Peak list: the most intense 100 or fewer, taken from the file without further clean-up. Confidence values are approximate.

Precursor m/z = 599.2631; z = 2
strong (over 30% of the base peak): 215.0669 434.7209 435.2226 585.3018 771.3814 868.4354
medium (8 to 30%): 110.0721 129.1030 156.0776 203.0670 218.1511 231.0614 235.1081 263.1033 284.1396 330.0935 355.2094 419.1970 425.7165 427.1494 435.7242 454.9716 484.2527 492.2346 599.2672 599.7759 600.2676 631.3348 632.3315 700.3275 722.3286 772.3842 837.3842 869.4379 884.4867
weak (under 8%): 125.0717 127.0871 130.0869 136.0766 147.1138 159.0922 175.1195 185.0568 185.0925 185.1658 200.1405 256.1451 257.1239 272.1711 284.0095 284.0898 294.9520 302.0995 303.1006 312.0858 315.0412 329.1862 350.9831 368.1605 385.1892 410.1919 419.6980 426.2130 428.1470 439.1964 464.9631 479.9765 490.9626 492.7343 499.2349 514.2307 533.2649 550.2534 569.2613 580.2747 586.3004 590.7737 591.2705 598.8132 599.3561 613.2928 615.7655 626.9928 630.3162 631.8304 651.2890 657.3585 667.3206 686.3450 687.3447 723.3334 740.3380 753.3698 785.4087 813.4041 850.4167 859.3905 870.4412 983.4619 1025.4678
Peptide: [Acetyl]-GDDPWTEHAK
Certainty: almost certain
Next best: none found
Chemical formula: C52H72N14O19 | Calculated mass: 1196.5098 Da | Source protein: Baculoviral IAP repeat-containing protein 7 (BIRC7, Q96CA5) | Location: 137-146 | Organism: Homo sapiens | Measured neutral mass: 1196.512 Da | Order taken from the database: G1-D2
Peaks accounted for:
110.0721,immonium H
129.1030,y1-H2O
130.0869,y1-NH3
147.1138,y1
159.0922,immonium W
200.1405,y2-H2O
203.0670,DD-CO internal
215.0669,b2
218.1511,y2
231.0614,DD internal
256.1451,PW-CO internal
284.1396,PW internal
302.0995,a3
303.1006,a3 iso1
312.0858,b3-H2O
330.0935,b3
355.2094,y3
368.1605,TEH internal
385.1892,PWT internal
425.7165,y7-H2O^2
427.1494,b4
434.7209,y7^2
435.2226,y7^2 iso1
435.7242,y7^2 iso2
439.1964,TEHA internal
484.2527,y4
492.2346,y8^2
492.7343,y8^2 iso1
585.3018,y5
586.3004,y5 iso1
599.2672,p^2
651.2890,PWTEH internal
722.3286,PWTEHA internal
723.3334,PWTEHA internal iso1
753.3698,y6-H2O
771.3814,y6
772.3842,y6 iso1
850.4167,y7-H2O
868.4354,y7
869.4379,y7 iso1
870.4412,y7 iso2
983.4619,y8
Probable co-eluting peptide: DFVHSVQETH, charge 2, m/z 599.78; its peaks: y1 156.0776, y2 257.1239, b2 263.1033, b4 499.2349, y4 514.2307, y5 613.2928, y6 700.3275, y7 837.3842

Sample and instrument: The sample originates from Homo sapiens. The proteins underwent trypsin digestion. Tandem mass spectra were obtained by HCD.